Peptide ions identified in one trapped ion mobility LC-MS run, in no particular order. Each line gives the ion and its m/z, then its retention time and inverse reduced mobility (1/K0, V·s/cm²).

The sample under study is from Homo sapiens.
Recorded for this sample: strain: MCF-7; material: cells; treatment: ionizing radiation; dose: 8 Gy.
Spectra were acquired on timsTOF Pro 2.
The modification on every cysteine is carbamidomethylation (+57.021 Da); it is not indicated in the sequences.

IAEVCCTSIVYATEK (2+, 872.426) RT 34.4 min; 1/K0 = 1.097
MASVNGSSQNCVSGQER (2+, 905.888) RT 7.1 min; 1/K0 = 1.082
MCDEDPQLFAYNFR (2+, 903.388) RT 55.0 min; 1/K0 = 1.124
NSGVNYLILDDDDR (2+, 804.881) RT 44.8 min; 1/K0 = 1.056
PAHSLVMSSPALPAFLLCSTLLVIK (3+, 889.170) RT 87.8 min; 1/K0 = 0.990
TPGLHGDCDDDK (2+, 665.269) RT 1.8 min; 1/K0 = 0.949
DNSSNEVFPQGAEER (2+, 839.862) RT 20.0 min; 1/K0 = 1.065
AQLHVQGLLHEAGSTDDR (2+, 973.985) RT 23.7 min; 1/K0 = 1.185
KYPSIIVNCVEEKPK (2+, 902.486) RT 21.3 min; 1/K0 = 1.222
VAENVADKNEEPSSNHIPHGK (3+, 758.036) RT 6.2 min; 1/K0 = 0.966
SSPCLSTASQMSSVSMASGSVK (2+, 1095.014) RT 35.6 min; 1/K0 = 1.229
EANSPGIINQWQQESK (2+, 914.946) RT 33.1 min; 1/K0 = 1.096
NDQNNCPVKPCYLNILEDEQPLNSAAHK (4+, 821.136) RT 51.7 min; 1/K0 = 0.976
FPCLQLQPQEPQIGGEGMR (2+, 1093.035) RT 57.3 min; 1/K0 = 1.232
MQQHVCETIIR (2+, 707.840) RT 11.8 min; 1/K0 = 1.008
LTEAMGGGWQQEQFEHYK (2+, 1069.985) RT 33.5 min; 1/K0 = 1.211
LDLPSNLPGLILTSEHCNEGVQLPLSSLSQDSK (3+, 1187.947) RT 81.1 min; 1/K0 = 1.142
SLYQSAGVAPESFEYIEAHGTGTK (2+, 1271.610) RT 48.8 min; 1/K0 = 1.331
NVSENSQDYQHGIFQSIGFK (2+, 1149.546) RT 48.4 min; 1/K0 = 1.285
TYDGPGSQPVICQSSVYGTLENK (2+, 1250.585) RT 44.6 min; 1/K0 = 1.292
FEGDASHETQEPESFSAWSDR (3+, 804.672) RT 33.0 min; 1/K0 = 0.914
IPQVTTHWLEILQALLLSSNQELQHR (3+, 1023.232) RT 88.4 min; 1/K0 = 1.225
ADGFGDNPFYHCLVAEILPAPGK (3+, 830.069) RT 79.6 min; 1/K0 = 0.984
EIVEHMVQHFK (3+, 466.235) RT 19.3 min; 1/K0 = 0.758
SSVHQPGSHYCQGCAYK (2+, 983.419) RT 5.5 min; 1/K0 = 1.157
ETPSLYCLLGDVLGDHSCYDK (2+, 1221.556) RT 82.2 min; 1/K0 = 1.289